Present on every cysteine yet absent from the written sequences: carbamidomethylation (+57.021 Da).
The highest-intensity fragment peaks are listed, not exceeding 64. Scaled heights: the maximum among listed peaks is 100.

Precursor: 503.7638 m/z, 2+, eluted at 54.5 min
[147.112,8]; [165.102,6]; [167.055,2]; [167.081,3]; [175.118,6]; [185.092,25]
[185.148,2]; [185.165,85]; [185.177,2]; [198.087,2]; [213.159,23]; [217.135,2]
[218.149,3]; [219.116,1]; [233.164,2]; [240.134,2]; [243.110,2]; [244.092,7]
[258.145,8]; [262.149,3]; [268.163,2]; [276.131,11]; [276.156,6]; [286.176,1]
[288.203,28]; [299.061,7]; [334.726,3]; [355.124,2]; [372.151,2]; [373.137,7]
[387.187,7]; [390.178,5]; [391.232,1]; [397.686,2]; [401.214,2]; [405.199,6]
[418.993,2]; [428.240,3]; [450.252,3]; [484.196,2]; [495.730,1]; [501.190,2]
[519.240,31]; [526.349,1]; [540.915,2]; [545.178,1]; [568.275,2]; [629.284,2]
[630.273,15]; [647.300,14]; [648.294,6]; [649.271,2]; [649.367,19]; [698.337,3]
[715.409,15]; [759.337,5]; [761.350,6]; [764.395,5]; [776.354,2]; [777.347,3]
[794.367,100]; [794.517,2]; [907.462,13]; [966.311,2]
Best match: VIFQNEEK
Confidence: confident
Could also be: none close
Elemental formula: C45H71N11O15
Calculated mass: 1005.5131 Da
Precursor error: -0.1 ppm
Explained intensity: 64%
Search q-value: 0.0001
Source protein: Uncharacterized protein (B9G79_15850, A0A1Z3NBW7)
Neutral mass: 1005.513 Da
Peak annotations: {"y1": 147.112, "y2": 276.156, "y3": 405.199, "y4": 519.240, "y5": 647.300, "y6": 794.367, "y6++": 397.686, "y7": 907.462, "b2": 213.159, "y2-H2O": 258.145, "y3-H2O": 387.187, "y5-H2O": 629.284, "y5-NH3": 630.273, "y6-H2O": 776.354, "y6-NH3": 777.347, "a2": 185.165, "QN internal": 243.110, "NE internal": 244.092, "NEE-H2O internal": 355.124, "QNE internal": 372.151, "NEE internal": 373.137, "FQN internal": 390.178, "QNEE internal": 501.190}

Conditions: Recorded for this sample: organism: Bdellovibrio bacteriovorus; material: cells; extract: whole cell extract; method: Q Exactive, HCD, 120 min gradient. Protease: trypsin. The technique used to fragment the peptides was HCD.